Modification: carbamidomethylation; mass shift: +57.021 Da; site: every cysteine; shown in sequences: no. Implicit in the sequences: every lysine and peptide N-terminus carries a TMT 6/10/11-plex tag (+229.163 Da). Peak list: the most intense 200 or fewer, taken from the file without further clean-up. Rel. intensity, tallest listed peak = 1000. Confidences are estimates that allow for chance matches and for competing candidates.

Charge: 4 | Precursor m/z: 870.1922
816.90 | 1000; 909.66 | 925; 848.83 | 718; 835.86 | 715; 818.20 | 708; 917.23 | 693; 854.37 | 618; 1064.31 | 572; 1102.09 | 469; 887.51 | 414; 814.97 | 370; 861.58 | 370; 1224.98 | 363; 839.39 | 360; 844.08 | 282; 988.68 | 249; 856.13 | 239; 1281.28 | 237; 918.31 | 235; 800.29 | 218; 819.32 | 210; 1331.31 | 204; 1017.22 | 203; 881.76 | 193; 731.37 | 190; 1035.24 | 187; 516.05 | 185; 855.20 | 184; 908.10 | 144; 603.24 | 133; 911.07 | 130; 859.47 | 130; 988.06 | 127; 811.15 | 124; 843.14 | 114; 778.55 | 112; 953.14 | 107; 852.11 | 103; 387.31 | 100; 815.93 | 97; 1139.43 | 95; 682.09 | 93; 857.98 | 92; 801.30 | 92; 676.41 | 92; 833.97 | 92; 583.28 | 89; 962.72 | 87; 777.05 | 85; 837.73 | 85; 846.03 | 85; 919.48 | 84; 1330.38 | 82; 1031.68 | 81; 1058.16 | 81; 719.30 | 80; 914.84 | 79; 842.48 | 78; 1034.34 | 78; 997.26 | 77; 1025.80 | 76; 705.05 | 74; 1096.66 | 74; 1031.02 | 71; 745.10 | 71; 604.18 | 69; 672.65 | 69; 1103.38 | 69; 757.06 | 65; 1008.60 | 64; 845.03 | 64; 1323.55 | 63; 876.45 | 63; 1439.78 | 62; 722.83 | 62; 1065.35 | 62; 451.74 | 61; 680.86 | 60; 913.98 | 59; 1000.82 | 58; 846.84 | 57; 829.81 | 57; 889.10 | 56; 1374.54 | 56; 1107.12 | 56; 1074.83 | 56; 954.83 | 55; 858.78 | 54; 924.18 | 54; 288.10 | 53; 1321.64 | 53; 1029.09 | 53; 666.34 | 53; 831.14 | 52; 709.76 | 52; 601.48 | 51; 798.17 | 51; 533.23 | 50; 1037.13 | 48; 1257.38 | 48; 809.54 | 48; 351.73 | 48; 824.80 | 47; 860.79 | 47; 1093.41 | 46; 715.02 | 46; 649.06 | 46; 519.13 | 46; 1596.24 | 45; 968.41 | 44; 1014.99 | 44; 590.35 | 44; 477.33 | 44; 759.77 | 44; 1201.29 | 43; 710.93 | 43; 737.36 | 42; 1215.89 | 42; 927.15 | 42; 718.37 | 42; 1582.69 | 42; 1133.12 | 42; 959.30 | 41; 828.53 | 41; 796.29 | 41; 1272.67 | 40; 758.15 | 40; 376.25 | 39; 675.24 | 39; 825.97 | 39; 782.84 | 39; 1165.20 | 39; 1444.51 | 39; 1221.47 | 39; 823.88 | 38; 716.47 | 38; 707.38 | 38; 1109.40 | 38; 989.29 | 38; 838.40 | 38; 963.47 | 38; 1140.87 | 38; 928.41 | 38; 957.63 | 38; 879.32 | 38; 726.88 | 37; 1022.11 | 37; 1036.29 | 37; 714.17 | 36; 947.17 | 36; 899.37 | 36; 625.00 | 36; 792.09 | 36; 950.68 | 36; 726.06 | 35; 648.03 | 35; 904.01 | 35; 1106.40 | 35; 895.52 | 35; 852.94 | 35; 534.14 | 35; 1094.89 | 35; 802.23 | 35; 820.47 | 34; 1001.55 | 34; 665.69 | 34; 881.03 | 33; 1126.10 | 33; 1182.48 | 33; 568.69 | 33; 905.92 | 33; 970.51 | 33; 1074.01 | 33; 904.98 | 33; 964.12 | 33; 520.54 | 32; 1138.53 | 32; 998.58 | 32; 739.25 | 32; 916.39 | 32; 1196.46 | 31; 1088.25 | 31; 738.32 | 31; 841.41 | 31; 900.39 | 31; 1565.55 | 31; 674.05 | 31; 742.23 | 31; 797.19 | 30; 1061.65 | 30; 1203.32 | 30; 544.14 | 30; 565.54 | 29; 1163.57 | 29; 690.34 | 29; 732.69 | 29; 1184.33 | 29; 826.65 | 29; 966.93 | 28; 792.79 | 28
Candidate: SESLQQNLLHGYAFSQDENGIVSQSEVIR
Estimated confidence: confident, 99%
Competing matches: -
PTMs: only the fixed ones; Calculated mass: 3476.7375 Da; Precursor mass error: +0.6 ppm; Bonds covered: 13 of 28; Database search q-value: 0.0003; Protein match: Phospholipid-transporting ATPase IA (Atp8a1, P70704); Stretches of unproven order: S1-Q6, N7-A13, D17-E18, N19-G20, E26-V27, I28-R29
Peak identities: 288.10 y2+ | 516.05 y4+ | 603.24 y5+ | 604.18 y5+ 13C | 731.37 y6+ | 800.29 b12++ or y7-H2O+ | 818.20 y7+ | 819.32 y7+ 13C | 835.86 b13++ | 859.47 y23+++ | 909.66 b14++ | 917.23 y8+ | 918.31 y8+ 13C | 953.14 b15++ | 1017.22 b16++ | 1139.43 b18++ | 1224.98 b20++ | 1281.28 b21++ | 1330.38 y12+ or b22++

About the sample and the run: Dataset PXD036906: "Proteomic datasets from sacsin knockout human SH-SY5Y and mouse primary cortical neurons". Sampled organism(s): Mus musculus. Protease for the digest: trypsin. Fragmentation was carried out by CID. Fragment m/z values are accurate only to about 0.5.